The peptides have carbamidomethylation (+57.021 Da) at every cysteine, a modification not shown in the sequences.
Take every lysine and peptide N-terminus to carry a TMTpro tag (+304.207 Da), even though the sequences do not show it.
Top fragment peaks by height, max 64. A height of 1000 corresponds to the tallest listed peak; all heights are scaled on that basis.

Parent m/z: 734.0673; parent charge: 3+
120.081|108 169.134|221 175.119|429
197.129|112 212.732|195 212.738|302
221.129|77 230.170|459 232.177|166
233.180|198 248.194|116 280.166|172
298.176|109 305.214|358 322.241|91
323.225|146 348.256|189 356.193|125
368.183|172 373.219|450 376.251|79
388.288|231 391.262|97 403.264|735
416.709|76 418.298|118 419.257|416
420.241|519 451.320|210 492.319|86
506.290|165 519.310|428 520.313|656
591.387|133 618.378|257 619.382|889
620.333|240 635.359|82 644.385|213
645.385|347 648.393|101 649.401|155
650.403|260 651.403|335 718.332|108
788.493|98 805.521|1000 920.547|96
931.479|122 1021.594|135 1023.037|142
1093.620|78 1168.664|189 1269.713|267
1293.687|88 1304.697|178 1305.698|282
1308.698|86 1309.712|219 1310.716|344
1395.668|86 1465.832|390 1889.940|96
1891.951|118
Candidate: NSNDPVTFTDKPTR 99%
PTMs: only the fixed ones | Calculated mass: 2199.1781 Da | Mass error: +0.9 ppm | Bond coverage: 11 of 13 | Measured neutral mass: 2199.180 Da | Stretches of unproven order: P5-V6, P12-T13
Explained peaks:
120.081|108 [immonium F] 169.134|221 [n/a] 175.119|429 [y1]
197.129|112 [n/a] 212.732|195 [n/a] 212.738|302 [n/a]
221.129|77 [n/a] 230.170|459 [n/a] 232.177|166 [n/a]
233.180|198 [n/a] 248.194|116 [n/a] 280.166|172 [internal PVT-H2O]
298.176|109 [internal PVT] 305.214|358 [intact tag] 322.241|91 [n/a]
323.225|146 [n/a] 348.256|189 [n/a] 356.193|125 [y3-NH3]
368.183|172 [n/a] 373.219|450 [y3] 376.251|79 [n/a]
388.288|231 [n/a] 391.262|97 [a1] 403.264|735 [y4 2+]
416.709|76 [n/a] 418.298|118 [n/a] 419.257|416 [b1]
420.241|519 [n/a] 451.320|210 [n/a] 492.319|86 [n/a]
506.290|165 [b2] 519.310|428 [n/a] 520.313|656 [n/a]
591.387|133 [n/a] 618.378|257 [n/a] 619.382|889 [n/a]
620.333|240 [b3] 635.359|82 [y8 2+] 644.385|213 [n/a]
645.385|347 [internal DKP] 648.393|101 [n/a] 649.401|155 [n/a]
650.403|260 [n/a] 651.403|335 [n/a] 718.332|108 [b4-NH3]
788.493|98 [y4-NH3] 805.521|1000 [y4] 920.547|96 [y5]
931.479|122 [b6] 1021.594|135 [y6] 1023.037|142 [n/a]
1093.620|78 [n/a] 1168.664|189 [y7] 1269.713|267 [y8]
1293.687|88 [n/a] 1304.697|178 [n/a] 1305.698|282 [n/a]
1308.698|86 [n/a] 1309.712|219 [n/a] 1310.716|344 [n/a]
1395.668|86 [b10] 1465.832|390 [y10] 1889.940|96 [n/a]
1891.951|118 [n/a]

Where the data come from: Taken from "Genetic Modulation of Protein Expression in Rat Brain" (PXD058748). The biological material was derived from Rattus norvegicus. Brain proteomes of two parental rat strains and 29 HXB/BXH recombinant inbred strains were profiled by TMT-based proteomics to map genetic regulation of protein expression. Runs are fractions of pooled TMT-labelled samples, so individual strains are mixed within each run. Sample conditions: material: whole brain. Enzymatic digestion was performed using trypsin. Instrument and fragmentation method: Orbitrap Fusion, HCD.